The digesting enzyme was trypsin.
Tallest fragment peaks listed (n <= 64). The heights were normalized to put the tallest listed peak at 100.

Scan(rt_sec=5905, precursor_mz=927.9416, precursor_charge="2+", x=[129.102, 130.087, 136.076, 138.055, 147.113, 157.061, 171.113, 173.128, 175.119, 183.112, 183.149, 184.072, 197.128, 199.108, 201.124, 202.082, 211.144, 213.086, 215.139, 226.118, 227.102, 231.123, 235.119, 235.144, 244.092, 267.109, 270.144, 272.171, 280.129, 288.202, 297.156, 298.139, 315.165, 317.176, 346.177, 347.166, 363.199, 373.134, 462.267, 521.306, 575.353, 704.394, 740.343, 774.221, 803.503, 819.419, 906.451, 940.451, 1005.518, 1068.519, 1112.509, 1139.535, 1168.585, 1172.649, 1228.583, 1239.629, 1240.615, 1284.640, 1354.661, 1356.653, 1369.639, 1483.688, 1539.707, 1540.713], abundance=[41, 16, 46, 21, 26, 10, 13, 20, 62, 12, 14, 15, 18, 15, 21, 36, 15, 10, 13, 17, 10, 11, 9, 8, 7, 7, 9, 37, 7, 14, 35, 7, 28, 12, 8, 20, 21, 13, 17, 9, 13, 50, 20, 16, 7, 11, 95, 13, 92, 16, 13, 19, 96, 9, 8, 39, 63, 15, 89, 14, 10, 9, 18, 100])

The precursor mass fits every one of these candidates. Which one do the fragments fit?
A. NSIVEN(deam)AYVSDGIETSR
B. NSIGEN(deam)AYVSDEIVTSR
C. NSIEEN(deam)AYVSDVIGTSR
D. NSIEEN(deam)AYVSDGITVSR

The answer is B. b and y ions matched in the spectrum: 5 for A, 15 for B, 5 for C and 6 for D.

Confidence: 98%
Fragment assignments: 1540.713 is y14, 1168.585 is y10, 906.451 is y8, 1005.518 is y9, 1354.661 is y12, 175.119 is y1, 704.394 is y6, 136.076 is imm. Y, 1239.629 is y11, 202.082 is b2, 297.156 is b3-H2O, 315.165 is b3, 363.199 is y3, 201.124 is int. SI, 173.128 is int. SI-CO, 462.267 is y4, 184.072 is b2-H2O, 373.134 is int. GEN(deam)A, 575.353 is y5, 171.113 is int. IG, 183.112 is int. SI-H2O, 819.419 is y7, 1483.688 is y13, 346.177 is y3-NH3, 298.139 is b3-NH3